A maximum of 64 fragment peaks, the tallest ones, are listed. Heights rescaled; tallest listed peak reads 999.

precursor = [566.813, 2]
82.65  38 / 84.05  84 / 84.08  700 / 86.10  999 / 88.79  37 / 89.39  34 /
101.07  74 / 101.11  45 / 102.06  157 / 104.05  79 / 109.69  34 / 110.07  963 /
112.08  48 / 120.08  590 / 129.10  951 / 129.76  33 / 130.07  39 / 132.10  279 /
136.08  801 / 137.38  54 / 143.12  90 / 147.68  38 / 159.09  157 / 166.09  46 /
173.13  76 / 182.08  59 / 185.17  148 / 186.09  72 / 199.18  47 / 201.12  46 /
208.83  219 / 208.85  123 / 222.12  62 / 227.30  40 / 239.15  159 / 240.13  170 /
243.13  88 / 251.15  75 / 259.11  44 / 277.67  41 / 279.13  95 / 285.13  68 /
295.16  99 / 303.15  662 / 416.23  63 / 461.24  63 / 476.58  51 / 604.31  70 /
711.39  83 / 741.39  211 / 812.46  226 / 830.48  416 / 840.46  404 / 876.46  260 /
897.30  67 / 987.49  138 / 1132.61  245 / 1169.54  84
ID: KQFAEILHF
Conf.: 0.99
Modifications: none; Monoisotopic mass: 1131.6077 Da; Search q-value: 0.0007; Protein match: CYFIP-related Rac1 interactor B (CYRIB, Q9NUQ9); Protein positions: 130-138; Species: Homo sapiens
Fragment annotation: 166.09 is y(1), 303.15 is y(2), 416.23 is y(3), 876.46 is y(7), 604.31 is b(5), 830.48 is b(7), 285.13 is y(2)-H2O, 711.39 is y(6)-H2O, 987.49 is y(8)-NH3, 239.15 is b(2)-H2O, 240.13 is b(2)-NH3, 812.46 is b(7)-H2O, 101.11 is a(1), 1132.61 is parent, 243.13 is EI internal, 251.15 is LH internal, 461.24 is FAEI internal, 84.05 is immonium E-H2O, 84.08 is immonium K-NH3, 86.10 is immonium L/I, 101.07 is immonium Q, 102.06 is immonium E, 110.07 is immonium H, 120.08 is immonium F

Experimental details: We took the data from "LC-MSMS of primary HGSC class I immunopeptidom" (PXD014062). The sample is from Homo sapiens. Enzyme field: none; sample not digested. Instrument used: Q Exactive HF.